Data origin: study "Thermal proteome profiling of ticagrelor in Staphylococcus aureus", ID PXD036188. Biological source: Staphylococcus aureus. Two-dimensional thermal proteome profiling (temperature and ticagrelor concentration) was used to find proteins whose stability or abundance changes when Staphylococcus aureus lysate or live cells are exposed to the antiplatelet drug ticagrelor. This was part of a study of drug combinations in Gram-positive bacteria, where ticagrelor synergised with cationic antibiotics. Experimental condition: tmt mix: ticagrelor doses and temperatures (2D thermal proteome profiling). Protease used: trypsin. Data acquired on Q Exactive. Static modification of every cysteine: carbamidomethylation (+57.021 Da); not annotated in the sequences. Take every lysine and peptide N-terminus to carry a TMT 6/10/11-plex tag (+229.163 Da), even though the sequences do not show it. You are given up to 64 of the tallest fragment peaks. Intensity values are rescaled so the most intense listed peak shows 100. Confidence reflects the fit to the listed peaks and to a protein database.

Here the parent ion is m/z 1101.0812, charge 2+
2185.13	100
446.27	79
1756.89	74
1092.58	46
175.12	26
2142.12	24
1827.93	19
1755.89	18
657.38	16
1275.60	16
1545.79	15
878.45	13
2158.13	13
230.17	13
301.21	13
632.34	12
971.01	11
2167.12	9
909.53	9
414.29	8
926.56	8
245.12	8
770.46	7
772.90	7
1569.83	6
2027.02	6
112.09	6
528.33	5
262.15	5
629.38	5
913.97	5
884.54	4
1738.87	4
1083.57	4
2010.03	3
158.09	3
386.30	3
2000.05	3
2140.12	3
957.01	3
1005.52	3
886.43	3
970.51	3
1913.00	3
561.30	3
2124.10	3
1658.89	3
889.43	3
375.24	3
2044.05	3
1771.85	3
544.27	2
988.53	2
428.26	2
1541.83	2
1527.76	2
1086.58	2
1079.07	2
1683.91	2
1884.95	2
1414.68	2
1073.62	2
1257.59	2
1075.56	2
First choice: AINEIRPGMTGAEADAISR 99%
Modifications: only the fixed ones
Formula: C89[13C]4H158N27[15N]O31S
Precursor mass error: +0.2 ppm
Intensity explained: 53%
Cleavages seen: 13 of 18
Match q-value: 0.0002
Neutral mass: 2200.148 Da
Residues the ladder does not order: P7-T10, G11-E13
Annotated peaks:
2185.13	100 [?]
446.27	79 [y4]
1756.89	74 [?]
1092.58	46 [prec-NH3++]
175.12	26 [y1]
2142.12	24 [?]
1827.93	19 [?]
1755.89	18 [b15]
657.38	16 [b4]
1275.60	16 [y13]
1545.79	15 [?]
878.45	13 [b15++]
2158.13	13 [?]
230.17	13 [intact tag]
301.21	13 [b1]
632.34	12 [y6]
971.01	11 [?]
2167.12	9 [?]
909.53	9 [b6-NH3]
414.29	8 [b2]
926.56	8 [b6]
245.12	8 [y2-NH3]
770.46	7 [b5]
772.90	7 [y15++]
1569.83	6 [b13]
2027.02	6 [?]
112.09	6 [imm R-NH3]
528.33	5 [b3]
262.15	5 [y2]
629.38	5 [a4]
913.97	5 [b16++]
884.54	4 [?]
1738.87	4 [b15-NH3]
1083.57	4 [?]
2010.03	3 [b18-NH3]
158.09	3 [y1-NH3]
386.30	3 [a2]
2000.05	3 [?]
2140.12	3 [?]
957.01	3 [?]
1005.52	3 [?]
886.43	3 [?]
970.51	3 [b17++]
1913.00	3 [?]
561.30	3 [y5]
2124.10	3 [?]
1658.89	3 [?]
889.43	3 [y9]
375.24	3 [y3]
2044.05	3 [?]
1771.85	3 [?]
544.27	2 [y5-NH3]
988.53	2 [?]
428.26	2 [y4-H2O]
1541.83	2 [a13]
1527.76	2 [y15-NH3]
1086.58	2 [?]
1079.07	2 [?]
1683.91	2 [?]
1884.95	2 [?]
1414.68	2 [y14-NH3]
1073.62	2 [?]
1257.59	2 [y13-H2O]
1075.56	2 [?]